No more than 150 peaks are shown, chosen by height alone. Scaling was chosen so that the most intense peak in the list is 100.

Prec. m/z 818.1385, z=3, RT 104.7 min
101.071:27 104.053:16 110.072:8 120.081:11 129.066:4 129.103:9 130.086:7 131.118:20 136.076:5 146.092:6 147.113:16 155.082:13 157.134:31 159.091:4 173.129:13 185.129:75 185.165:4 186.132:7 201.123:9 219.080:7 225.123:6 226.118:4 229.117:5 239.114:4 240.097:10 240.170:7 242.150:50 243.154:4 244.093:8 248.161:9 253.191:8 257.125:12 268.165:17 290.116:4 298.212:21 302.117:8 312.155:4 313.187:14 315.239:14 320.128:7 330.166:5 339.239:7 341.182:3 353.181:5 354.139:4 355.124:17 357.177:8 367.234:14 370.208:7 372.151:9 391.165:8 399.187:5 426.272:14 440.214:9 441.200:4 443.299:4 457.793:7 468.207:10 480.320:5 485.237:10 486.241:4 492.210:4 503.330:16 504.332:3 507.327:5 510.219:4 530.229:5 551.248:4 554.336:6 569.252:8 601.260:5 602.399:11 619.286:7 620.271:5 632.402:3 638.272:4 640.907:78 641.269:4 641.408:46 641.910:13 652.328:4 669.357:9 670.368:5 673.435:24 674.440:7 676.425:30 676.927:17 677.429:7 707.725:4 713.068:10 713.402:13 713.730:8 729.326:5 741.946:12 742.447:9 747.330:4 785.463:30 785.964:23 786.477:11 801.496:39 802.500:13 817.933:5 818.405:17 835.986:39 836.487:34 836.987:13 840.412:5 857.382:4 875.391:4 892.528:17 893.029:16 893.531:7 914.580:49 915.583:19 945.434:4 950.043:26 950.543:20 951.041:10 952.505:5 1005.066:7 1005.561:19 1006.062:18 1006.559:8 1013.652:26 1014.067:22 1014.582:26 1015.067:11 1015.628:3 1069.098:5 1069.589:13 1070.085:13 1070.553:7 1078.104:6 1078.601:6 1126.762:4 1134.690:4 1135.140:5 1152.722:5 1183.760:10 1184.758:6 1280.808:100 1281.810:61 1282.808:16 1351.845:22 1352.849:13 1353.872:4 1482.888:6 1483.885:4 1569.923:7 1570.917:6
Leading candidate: LALQQDLTSMAPGLVIQAVRVTK 0.99
Mods: none
Theoretical neutral mass: 2451.3883 Da
Intensity explained: 79%
Bond coverage: 19 of 22
Organism: Mus musculus
Measured neutral mass: 2451.394 Da
Annotated peaks: 1280.808 y12, 640.907 y12^2, 185.129 b2, 1281.810 y12 iso1, 242.150 int LQ, 914.580 y8, 641.408 y12^2 iso1, 835.986 y16^2, 801.496 y7, 836.487 y16^2 iso1, 157.134 a2, 676.425 y13^2, 785.463 y15^2, 101.071 Imm-Q, 1013.652 y9, 950.043 y18^2, 673.435 y6, 785.964 y15^2 iso1, 1351.845 y13, 1014.067 y19^2, 298.212 b3, 950.543 y18^2 iso1, 1005.561 y19-NH3^2, 915.583 y8 iso1, 1006.062 y19-NH3^2 iso1, 676.927 y13^2 iso1, 892.528 y17^2, 268.165 int PGL, 104.053 Imm-M, 1282.808 y12 iso2, 503.330 y4, 893.029 y17^2 iso1, 147.113 y1, 367.234 int PGLV, 313.187 int ALQ, 426.272 b4, 155.082 int PG, 1352.849 y13 iso1, 641.910 y12^2 iso2, 1070.085 y20-NH3^2 iso1, 1069.589 y20-NH3^2, 802.500 y7 iso1, 173.129 int VT-CO, 836.987 y16^2 iso2, 257.125 int QQ, 741.946 y14^2, 602.399 y5, 485.237 int LQQD, 951.041 y18^2 iso2, 1183.760 y11, 201.123 int VT, 669.357 b6, 129.103 y1-H2O, 742.447 y14^2 iso1, 248.161 y2, 372.151 int QQD, 1006.559 y19-NH3^2 iso2, 357.177 int QDL, 244.093 int QD, 302.117 int TSM-H2O, 391.165 int TSMA, 320.128 int TSM, 1569.923 y15, 674.440 y6 iso1, 130.086 y1-NH3, 370.208 int LQQ, 677.429 y13^2 iso2, 1005.066 y19-H2O^2, 893.531 y17^2 iso2, 186.132 b2 iso1, 457.793 y8^2, 219.080 int SM, 1570.917 y15 iso1, 1482.888 y14, 1078.601 y20^2 iso1, 1078.104 y20^2, 1184.758 y11 iso1, 554.336 b5, 229.117 int DL, 952.505 b9-H2O, 1069.098 y20-H2O^2, 507.327 y9^2, 480.320 int PGLVI, 330.166 int DLT, 652.328 b6-NH3, 243.154 int LQ iso1, 290.116 int SMA, 226.118 int APG, 486.241 int LQQD iso1, 312.155 int DLT-H2O, 1483.885 y14 iso1, 504.332 y4 iso1

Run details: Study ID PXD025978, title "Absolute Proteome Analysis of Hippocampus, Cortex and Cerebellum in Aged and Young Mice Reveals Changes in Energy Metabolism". Sample: Mus musculus. Proteolysis was carried out with trypsin. Which instrument and fragmentation? Q Exactive HF and HCD.